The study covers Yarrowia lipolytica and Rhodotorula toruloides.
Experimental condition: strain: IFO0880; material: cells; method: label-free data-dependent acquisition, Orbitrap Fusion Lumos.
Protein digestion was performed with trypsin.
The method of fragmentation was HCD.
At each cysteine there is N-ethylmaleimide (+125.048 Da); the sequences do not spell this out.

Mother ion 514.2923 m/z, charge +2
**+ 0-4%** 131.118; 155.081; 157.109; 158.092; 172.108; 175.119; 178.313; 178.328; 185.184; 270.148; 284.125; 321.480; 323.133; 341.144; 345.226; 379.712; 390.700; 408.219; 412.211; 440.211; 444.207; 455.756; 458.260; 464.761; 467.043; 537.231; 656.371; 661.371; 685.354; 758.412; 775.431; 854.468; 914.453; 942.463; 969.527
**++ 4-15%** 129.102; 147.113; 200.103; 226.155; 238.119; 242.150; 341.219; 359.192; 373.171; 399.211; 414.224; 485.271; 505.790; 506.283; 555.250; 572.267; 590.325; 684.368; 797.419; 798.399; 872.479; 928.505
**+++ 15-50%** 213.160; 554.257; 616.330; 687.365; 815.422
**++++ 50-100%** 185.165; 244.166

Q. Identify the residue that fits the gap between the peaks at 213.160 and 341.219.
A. A gap of 128.059 fits glutamine (Q), residue mass 128.059.

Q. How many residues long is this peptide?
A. Number of residues: 10.

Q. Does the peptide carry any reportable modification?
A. No, none.

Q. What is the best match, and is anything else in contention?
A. VLQATGVDPK
Certainty: 99%

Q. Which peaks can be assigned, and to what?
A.
- y1-H2O, 129.102
- y1, 147.113
- internal-QA-CO, 172.108
- a2, 185.165
- internal-QA, 200.103
- b2, 213.160
- y2-H2O, 226.155
- internal-LQ, 242.150
- y2, 244.166
- b3, 341.219
- y3, 359.192
- internal-TGVD, 373.171
- y8-H2O^2+, 399.211
- y8^2+, 408.219
- y9-H2O^2+, 455.756
- y4, 458.260
- y9^2+, 464.761
- y6, 616.330
- y7, 687.365
- y8-H2O, 797.419
- y8-NH3, 798.399
- y8, 815.422
- y9, 928.505
Apparently also in the isolation window: RPTLSELGR, charge 2, m/z 514.80; its peaks: y1 175.119, y3 345.226, b6 684.368, y7 775.431, b8 854.468, y8 872.479